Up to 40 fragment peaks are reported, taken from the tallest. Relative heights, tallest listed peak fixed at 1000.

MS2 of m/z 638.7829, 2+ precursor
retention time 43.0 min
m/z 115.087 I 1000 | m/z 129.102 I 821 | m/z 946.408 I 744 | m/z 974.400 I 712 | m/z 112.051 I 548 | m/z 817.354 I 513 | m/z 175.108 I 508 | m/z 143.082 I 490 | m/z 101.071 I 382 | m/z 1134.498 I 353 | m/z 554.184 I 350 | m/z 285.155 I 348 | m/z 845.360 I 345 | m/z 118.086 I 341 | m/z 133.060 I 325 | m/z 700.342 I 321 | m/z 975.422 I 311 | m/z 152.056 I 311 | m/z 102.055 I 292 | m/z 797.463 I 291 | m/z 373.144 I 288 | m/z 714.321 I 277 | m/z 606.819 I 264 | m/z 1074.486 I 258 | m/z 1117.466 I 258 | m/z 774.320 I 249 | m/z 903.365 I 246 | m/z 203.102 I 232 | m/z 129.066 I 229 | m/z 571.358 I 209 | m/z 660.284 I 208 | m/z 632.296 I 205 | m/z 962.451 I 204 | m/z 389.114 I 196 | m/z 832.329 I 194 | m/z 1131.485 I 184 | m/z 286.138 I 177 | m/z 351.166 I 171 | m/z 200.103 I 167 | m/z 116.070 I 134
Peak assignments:
- imm Q, 101.071
- imm E, 102.055
- a2+, 115.087
- y1+, 118.086
- b2+, 143.082
- y2+, 175.108
- b3+, 200.103
- y3-H2O+, 285.155
- y3-NH3+, 286.138
- b7+, 714.321
- b8+, 845.360
- a9+, 946.408
- y8+, 962.451
- b9+, 974.400
- y10-NH3+, 1117.466
- y10+, 1134.498
ID: AAGDNREMEQGV, probability 99%
Calculated monoisotopic mass: 1275.5514 Da
Explained intensity: 48%
Bond coverage: 8 of 11
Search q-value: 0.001
Protein match: Apolipoprotein B receptor (APOBR, Q0VD83)
Protein positions: 217-228
Protein's organism: Homo sapiens

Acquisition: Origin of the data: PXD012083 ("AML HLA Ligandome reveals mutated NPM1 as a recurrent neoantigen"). Taxon: Homo sapiens. Sample details: material: peripheral blood mononuclear cells; clinical group: acute myeloid leukemia; extract: HLA-bound peptides (immunoprecipitation). Data were acquired on peptides that had not been treated with a protease. Fragmentation method: HCD.